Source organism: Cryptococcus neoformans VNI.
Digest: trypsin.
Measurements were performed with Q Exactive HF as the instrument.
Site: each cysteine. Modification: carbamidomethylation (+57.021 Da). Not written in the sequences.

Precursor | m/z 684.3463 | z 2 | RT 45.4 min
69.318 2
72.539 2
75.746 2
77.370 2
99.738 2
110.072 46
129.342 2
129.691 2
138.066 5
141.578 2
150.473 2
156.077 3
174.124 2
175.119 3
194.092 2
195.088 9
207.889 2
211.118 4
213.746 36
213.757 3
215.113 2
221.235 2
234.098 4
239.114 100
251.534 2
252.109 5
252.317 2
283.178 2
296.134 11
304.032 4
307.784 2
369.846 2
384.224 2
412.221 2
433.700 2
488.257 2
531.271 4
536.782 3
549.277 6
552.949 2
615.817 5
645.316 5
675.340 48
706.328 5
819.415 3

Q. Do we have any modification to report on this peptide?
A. None to report.

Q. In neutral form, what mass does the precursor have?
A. Computed: 1366.678 Da. Method: (m/z − 1.00728) × 2.

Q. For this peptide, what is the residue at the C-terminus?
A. R (arginine).

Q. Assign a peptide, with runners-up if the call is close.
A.
* HTGPGVLSMANAGR (prob. 99%)

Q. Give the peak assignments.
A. 110.072 [imm. H], 175.119 [y1], 211.118 [a2], 215.113 [y2-NH3], 239.114 [b2], 296.134 [b3], 488.257 [y5], 531.271 [b6-H2O], 536.782 [y11++], 549.277 [b6], 615.817 [y13++], 675.340 [parent-H2O++], 706.328 [y7], 819.415 [y8]

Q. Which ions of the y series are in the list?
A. y1, y5, y7, y8, y11 and y13.